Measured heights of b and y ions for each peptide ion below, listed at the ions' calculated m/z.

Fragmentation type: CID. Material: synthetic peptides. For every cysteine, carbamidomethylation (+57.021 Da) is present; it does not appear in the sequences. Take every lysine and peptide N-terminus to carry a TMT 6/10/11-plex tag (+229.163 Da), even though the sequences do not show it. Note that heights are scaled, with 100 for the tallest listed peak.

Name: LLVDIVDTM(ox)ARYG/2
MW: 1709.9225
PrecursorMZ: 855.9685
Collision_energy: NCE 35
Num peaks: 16
343.25 19 b1
456.34 25 b2
555.41 25 b3
670.43 88 b4
714.32 62 y6
736.92 19 b11²⁺
783.52 31 b5
818.45 56 b12²⁺
829.35 12 y7
882.59 19 b6
928.42 12 y8
997.61 100 b7
1041.50 38 y9
1156.53 12 y10
1255.60 12 y11
1368.68 12 y12

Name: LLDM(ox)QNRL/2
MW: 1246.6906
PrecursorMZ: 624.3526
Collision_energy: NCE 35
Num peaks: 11
343.25 9 b1
456.34 8 b2
530.30 2 y4
558.81 11 b7²⁺
571.37 100 b3
677.34 49 y5
718.40 3 b4
792.37 4 y6
846.46 3 b5
905.45 6 y7
960.50 2 b6

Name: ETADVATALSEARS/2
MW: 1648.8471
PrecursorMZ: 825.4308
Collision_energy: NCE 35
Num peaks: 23
333.19 15 y3
359.21 15 b1
460.26 8 b2
462.23 2 y4
531.30 7 b3
549.26 7 y5
646.32 100 b4
662.35 5 y6
733.38 9 y7
745.39 21 b5
772.91 40 b13²⁺
834.43 8 y8
905.47 24 y9
917.48 12 b7
988.51 11 b8
1004.54 81 y10
1101.60 15 b9
1119.56 12 y11
1188.63 5 b10
1190.60 12 y12
1291.65 19 y13
1317.67 10 b11
1388.71 2 b12

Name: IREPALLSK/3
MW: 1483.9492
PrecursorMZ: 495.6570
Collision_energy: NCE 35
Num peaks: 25
188.64 1 y1²⁺
250.18 20 b2²⁺
288.70 2 y3²⁺
314.70 36 b3²⁺
343.25 5 b1
363.23 4 b4²⁺
376.28 24 y1
398.75 25 b5²⁺
429.29 1 y6²⁺
455.29 43 b6²⁺
463.31 100 y2
499.36 2 b2
511.83 40 b7²⁺
555.35 11 b8²⁺
571.86 4 y8²⁺
576.39 54 y3
628.40 22 b3
689.48 17 y4
760.51 3 y5
796.49 7 b5
857.57 27 y6
909.57 12 b6
986.61 2 y7
1022.66 4 b7
1109.69 1 b8

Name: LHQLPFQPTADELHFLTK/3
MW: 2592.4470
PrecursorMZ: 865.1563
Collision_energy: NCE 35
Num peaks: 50
304.69 2 b3²⁺
343.25 9 b1
361.23 4 b4²⁺
376.28 19 y1
409.76 1 b5²⁺
437.77 18 y5²⁺
477.32 43 y2
480.31 11 b2
483.29 4 b6²⁺
494.31 4 y6²⁺
547.32 15 b7²⁺
558.83 5 y7²⁺
590.41 71 y3
608.37 33 b3
616.35 4 y8²⁺
646.37 3 b9²⁺
651.87 4 y9²⁺
681.89 4 b10²⁺
702.39 2 y10²⁺
721.46 80 b4
737.48 100 y4
739.40 29 b11²⁺
750.92 33 y11²⁺
803.92 37 b12²⁺
814.95 2 y12²⁺
818.51 2 b5
874.53 37 y5
888.48 4 y13²⁺
929.00 74 b14²⁺
937.01 53 y14²⁺
965.58 14 b6
987.62 14 y6
993.55 22 y15²⁺
1002.53 58 b15²⁺
1057.58 1 y16²⁺
1059.07 40 b16²⁺
1093.64 56 b7
1109.60 8 b17²⁺
1116.66 10 y7
1126.11 10 y17²⁺
1231.69 9 y8
1291.74 1 b9
1302.73 4 y9
1362.77 3 b10
1403.77 2 y10
1477.80 11 b11
1500.83 18 y11
1606.84 6 b12
1719.93 13 b13
1873.01 1 y14

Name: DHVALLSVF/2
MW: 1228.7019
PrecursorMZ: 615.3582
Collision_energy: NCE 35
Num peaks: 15
265.15 7 y2
326.68 23 b4²⁺
352.19 3 y3
383.23 83 b5²⁺
439.77 100 b6²⁺
465.27 7 y4
482.26 3 b2
483.28 70 b7²⁺
532.82 17 b8²⁺
578.35 3 y5
581.32 7 b3
652.36 17 b4
765.45 23 b5
878.53 30 b6
965.56 7 b7

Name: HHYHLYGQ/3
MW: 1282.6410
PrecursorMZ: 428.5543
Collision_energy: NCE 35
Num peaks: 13
147.08 8 y1
204.10 9 y2
252.65 2 b2²⁺
334.18 1 b3²⁺
367.23 12 b1
402.71 19 b4²⁺
459.22 49 y7²⁺
480.25 1 y4
504.29 1 b2
540.78 77 b6²⁺
569.29 100 b7²⁺
667.35 2 b3
780.37 1 y6

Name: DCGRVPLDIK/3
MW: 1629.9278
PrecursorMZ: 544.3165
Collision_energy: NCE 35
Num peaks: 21
345.20 9 b1
359.68 16 b4²⁺
376.28 8 y1
407.77 3 y5²⁺
409.21 2 b5²⁺
457.30 2 y6²⁺
457.74 3 b6²⁺
489.36 50 y2
505.23 2 b2
514.28 6 b7²⁺
562.25 2 b3
563.86 2 y8²⁺
571.79 100 b8²⁺
604.39 8 y3
628.34 5 b9²⁺
643.88 24 y9²⁺
717.47 2 y4
718.35 2 b4
814.52 10 y5
913.59 2 y6
914.47 1 b6